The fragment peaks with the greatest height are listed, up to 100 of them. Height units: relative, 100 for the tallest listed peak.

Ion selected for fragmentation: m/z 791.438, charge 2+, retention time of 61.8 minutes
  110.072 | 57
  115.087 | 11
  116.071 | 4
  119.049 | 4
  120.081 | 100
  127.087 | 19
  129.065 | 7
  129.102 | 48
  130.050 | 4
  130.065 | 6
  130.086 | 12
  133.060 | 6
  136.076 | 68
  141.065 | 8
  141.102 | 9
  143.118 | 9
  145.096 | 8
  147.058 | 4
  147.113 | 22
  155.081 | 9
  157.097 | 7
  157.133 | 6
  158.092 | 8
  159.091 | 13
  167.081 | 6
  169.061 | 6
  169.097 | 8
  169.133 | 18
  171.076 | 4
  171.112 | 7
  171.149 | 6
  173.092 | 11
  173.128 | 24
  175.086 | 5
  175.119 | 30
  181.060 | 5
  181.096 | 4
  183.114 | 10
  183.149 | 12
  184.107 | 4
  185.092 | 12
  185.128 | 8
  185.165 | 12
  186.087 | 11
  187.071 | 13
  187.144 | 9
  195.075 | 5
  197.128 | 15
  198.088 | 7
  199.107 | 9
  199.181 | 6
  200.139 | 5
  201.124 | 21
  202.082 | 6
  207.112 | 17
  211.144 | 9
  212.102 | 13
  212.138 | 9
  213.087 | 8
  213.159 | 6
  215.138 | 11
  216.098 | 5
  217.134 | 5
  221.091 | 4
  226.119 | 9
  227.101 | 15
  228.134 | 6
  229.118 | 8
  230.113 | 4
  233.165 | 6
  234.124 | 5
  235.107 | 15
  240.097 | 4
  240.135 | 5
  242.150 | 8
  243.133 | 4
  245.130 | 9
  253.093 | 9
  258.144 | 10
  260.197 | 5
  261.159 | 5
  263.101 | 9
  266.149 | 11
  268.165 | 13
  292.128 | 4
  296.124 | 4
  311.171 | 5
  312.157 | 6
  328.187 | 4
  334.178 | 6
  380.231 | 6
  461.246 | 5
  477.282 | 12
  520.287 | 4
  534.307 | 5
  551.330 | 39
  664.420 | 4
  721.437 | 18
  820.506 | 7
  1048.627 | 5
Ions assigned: no assignments
Match: no confident match
Neutral mass: 1580.861 Da

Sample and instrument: Protease: trypsin. Precursor fragmentation: HCD.